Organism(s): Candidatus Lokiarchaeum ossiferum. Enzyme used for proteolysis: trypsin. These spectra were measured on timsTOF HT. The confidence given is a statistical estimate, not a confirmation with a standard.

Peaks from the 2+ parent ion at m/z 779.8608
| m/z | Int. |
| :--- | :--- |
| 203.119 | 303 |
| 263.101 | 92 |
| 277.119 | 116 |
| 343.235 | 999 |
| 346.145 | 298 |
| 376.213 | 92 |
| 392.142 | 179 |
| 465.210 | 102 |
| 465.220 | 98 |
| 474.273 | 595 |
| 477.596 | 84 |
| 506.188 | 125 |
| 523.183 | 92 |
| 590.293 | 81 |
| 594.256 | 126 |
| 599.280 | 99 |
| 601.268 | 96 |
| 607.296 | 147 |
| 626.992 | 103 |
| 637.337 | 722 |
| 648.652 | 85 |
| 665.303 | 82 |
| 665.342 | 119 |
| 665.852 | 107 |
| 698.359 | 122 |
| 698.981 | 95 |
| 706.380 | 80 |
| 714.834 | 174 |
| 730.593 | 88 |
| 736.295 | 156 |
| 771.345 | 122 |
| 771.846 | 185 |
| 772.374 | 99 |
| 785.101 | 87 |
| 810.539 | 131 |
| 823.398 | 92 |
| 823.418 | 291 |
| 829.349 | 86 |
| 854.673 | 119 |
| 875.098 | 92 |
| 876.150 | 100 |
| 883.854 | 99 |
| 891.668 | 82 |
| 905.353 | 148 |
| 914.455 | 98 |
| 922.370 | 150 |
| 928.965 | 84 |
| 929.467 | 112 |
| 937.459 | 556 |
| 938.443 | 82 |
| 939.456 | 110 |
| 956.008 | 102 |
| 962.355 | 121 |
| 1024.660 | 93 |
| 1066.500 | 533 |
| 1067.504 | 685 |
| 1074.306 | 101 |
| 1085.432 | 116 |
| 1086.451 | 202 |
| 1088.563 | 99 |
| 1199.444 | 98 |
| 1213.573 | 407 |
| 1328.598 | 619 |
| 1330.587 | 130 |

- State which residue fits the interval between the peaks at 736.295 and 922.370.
  Peak-to-peak difference 186.075; matches tryptophan (W), residue mass 186.079.

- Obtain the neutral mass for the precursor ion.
  It comes to 1557.707 Da, via (m/z − 1.00728) × 2.

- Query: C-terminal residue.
  That is lysine (K).

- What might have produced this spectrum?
  MVDFENWYMPVK (prob. 99%)

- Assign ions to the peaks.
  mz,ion
203.12,a2
263.10,internal DF
277.12,internal FE
343.24,y3
346.15,b3
392.14,internal DFE
474.27,y4
506.19,internal DFEN
607.30,y9++
637.34,y5
736.30,b6
771.35,prec-NH3++
771.85,prec-NH3++ iso1
823.42,y6
905.35,b7-NH3
922.37,b7
937.46,y7
1066.50,y8
1067.50,y8 iso1
1085.43,b8
1199.44,b9-NH3
1213.57,y9
1328.60,y10

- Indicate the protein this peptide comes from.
  aminomethyltransferase (NEF87_002430, A0ABY6HRW2), residues 20 to 31.

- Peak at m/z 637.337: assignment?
  The signal at m/z 637.337 is annotated y5: the last 5 residues (YMPVK), charge 1+.